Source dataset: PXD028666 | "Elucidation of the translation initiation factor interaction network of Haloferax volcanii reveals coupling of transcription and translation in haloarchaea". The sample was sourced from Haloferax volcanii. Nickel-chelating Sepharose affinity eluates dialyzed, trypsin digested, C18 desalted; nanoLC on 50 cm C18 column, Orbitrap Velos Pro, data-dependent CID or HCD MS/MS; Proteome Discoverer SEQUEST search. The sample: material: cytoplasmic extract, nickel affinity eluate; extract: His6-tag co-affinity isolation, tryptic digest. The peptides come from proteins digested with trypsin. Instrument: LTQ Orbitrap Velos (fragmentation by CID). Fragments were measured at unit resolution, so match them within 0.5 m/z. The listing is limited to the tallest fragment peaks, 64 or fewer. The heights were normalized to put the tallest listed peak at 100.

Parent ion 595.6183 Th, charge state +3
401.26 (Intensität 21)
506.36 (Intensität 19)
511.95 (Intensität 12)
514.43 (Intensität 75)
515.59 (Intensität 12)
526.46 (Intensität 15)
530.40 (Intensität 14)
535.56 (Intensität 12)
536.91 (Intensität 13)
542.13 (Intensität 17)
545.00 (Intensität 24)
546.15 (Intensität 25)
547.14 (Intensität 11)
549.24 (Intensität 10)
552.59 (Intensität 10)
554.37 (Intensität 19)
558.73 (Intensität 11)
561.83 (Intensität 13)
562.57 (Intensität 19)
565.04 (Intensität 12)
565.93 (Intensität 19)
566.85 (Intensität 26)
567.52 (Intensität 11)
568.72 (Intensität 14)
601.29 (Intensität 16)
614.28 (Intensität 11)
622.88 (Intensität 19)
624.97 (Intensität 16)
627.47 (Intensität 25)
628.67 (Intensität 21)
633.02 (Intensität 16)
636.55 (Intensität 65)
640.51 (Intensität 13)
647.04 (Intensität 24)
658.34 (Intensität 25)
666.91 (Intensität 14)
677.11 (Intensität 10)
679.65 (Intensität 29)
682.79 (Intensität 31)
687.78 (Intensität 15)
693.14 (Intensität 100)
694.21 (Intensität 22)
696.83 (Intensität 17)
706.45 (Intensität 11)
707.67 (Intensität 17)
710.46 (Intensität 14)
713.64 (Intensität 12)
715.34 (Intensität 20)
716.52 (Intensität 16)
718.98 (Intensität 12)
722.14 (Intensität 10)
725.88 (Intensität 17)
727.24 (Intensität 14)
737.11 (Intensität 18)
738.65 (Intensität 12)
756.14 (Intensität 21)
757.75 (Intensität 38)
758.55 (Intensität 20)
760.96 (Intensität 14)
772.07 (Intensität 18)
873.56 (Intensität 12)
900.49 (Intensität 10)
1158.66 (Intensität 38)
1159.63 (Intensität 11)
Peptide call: M[Oxidation]LEEFAYEEIIEPR
Conf.: strong, 90%
Mods: oxidation on M1
Mass error: -0.4 ppm
Matched intensity: 30%
Backbone bonds with an ion: 5 of 13
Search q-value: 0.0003
Matched peaks:
401.26	y3
514.43	y4
627.47	y5
900.49	b7
1158.66	b9
636.55	b10 2+
693.14	b11 2+
757.75	b12 2+
1159.63	b9 iso1